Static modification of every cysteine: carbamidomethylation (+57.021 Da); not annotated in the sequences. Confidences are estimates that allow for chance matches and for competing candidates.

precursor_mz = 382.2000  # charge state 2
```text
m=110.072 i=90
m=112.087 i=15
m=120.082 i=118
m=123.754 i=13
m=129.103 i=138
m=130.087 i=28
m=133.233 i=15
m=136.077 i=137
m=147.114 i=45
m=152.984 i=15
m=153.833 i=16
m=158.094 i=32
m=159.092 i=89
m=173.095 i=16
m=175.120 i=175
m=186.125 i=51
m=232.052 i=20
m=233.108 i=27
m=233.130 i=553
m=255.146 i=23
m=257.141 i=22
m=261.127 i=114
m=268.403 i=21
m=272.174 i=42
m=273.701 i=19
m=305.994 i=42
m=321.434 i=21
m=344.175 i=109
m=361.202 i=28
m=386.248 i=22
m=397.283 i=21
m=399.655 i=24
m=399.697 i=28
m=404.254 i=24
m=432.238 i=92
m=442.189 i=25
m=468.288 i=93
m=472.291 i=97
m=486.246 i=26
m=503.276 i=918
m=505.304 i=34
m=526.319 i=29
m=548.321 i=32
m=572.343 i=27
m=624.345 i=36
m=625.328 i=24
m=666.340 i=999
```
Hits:
* PYAAWR	99%
Precursor error: +5.4 ppm; Bond coverage: 5 of 5; From protein: Mitochondrial import inner membrane translocase subunit TIM44 (TIMM44, O43615); Position in protein: 434-439; Protein's organism: Homo sapiens; Order not shown by the fragments: none
Peaks accounted for: {"y1 +R": 175.120, "y2 +W": 361.202, "y3 +A": 432.238, "y4 +A": 503.276, "y5 +Y": 666.340, "b2 +PY": 261.127, "y1-NH3": 158.094, "y2-NH3": 344.175, "y4-NH3": 486.246, "a2": 233.130, "imm R-NH3": 112.087, "imm Y": 136.077, "imm W": 159.092}

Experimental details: Organism: Homo sapiens. The experiment used HCD for fragmentation.